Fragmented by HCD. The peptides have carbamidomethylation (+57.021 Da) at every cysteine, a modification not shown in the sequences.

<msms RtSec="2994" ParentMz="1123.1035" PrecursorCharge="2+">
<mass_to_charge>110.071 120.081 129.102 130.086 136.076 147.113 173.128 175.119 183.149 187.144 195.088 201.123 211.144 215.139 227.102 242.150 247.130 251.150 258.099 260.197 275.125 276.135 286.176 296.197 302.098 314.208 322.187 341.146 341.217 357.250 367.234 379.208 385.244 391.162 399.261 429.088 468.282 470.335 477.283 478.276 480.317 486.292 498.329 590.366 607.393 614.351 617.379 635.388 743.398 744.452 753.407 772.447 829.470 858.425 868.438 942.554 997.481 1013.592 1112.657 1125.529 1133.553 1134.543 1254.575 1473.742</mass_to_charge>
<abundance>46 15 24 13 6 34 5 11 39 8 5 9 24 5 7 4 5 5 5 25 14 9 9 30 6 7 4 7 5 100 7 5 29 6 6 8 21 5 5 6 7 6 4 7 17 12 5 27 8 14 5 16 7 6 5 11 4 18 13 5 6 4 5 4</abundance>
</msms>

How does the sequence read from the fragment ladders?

Taking the precursor at m/z 1123.1035 with its charge of 2+, we get a neutral mass of 2244.192 Da.

y series (read from the C-terminus; start 19.018, water plus a proton):
y1 147.113: +128.095 = K
y2 260.197: +113.084 = L/I
y3 357.250: +97.053 = P
y4 486.292: +129.042 = E
y? 614.351: +128.059 = a gap that could be Q, or A + G
y? 743.398: +129.047 = E
y? 858.425: +115.027 = D
y? 1133.553: +275.128 = a gap that could be F + Q, or K + M(+15.99)
The whole peptide (MH+) lies 1111.65 above the last y ion, matching an unread stretch

The b series is read from the N-terminus and starts from a proton (1.007):
b2 201.123: +200.116 = a gap that could be L/I + S, or T + V
b3 314.208: +113.085 = L/I
b4 385.244: +71.036 = A
b5 498.329: +113.085 = L/I
b6 635.388: +137.059 = H
b7 772.447: +137.059 = H
b8 829.470: +57.023 = G
b9 942.554: +113.084 = L/I
b10 1013.592: +71.038 = A
b11 1112.657: +99.065 = V

From these steps alone: {200.116}LALHHGLAV{275.128}DE{128.059}EPLK. L = Leu or Ile.

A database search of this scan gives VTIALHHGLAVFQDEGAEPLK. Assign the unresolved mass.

- VT: calculated 200.116, observed 200.116
- FQ: calculated 275.127, observed 275.128
- GA: calculated 128.059, observed 128.059
Calculated mass 2244.190 Da; observed 2244.192 Da.

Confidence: 0.99
Identified fragments: {"110.071": "Imm-H", "120.081": "Imm-F", "129.102": "y1-H2O", "130.086": "y1-NH3", "147.113": "y1", "173.128": "a2", "183.149": "PL-CO internal", "187.144": "TI-CO internal", "195.088": "HG internal", "201.123": "b2", "211.144": "PL internal", "215.139": "TI internal", "227.102": "EP internal", "242.150": "GLA internal", "247.130": "HH-CO internal", "251.150": "LH internal", "260.197": "y2", "275.125": "HH internal", "276.135": "FQ internal", "286.176": "TIA internal", "296.197": "b3-H2O", "302.098": "DEG internal", "314.208": "b3", "322.187": "ALH internal", "341.217": "GLAV internal", "357.250": "y3", "367.234": "b4-H2O", "379.208": "HGLA internal", "385.244": "b4", "391.162": "FQD internal", "399.261": "TIAL internal", "468.282": "y4-H2O", "470.335": "a5", "480.317": "b5-H2O", "486.292": "y4", "498.329": "b5", "607.393": "a6", "614.351": "y6", "617.379": "b6-H2O", "635.388": "b6", "743.398": "y7", "744.452": "a7", "772.447": "b7", "829.470": "b8", "858.425": "y8", "942.554": "b9", "1013.592": "b10", "1112.657": "b11", "1133.553": "y10"}